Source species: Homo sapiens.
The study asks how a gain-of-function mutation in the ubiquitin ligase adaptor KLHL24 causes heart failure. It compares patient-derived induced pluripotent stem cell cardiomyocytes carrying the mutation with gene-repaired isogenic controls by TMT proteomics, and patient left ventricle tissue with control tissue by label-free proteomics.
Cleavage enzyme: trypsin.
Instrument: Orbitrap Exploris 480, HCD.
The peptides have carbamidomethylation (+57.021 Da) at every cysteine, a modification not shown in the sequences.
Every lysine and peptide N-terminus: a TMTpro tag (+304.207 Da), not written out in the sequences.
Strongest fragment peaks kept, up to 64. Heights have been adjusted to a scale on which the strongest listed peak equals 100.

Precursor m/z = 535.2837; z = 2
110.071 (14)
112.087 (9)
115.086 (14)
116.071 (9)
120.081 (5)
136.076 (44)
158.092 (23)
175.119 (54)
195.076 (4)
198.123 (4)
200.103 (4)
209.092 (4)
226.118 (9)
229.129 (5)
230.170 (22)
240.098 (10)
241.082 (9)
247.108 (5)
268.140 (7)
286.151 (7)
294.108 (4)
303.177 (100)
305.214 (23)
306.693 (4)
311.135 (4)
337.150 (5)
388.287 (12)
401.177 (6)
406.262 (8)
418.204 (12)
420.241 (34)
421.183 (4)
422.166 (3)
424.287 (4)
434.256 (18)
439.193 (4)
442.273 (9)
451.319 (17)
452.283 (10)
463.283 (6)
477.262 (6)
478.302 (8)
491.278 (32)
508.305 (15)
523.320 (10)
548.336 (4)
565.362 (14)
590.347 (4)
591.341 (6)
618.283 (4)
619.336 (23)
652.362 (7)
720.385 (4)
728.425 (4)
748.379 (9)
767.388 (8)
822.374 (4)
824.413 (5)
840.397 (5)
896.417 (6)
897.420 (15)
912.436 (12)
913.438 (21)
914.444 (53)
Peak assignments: 112.09 = immonium R-NH3; 120.08 = immonium F; 158.09 = y1-NH3+; 175.12 = y1+; 229.13 = y2-NH3+; 286.15 = y3-NH3+; 303.18 = y3+; 305.21 = tag ion; 401.18 = y4-NH3+; 418.20 = y4+; 424.29 = a1+; 452.28 = b1+; 523.32 = b2+; 618.28 = y6+; 652.36 = b3+; 767.39 = b4+; 824.41 = b5+
Best candidate: FAEDGAR
Assignment confidence: 0.99
Chemical formula: C40[13C]7H73N11[15N]2O15
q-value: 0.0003
Observed mass: 1068.553 Da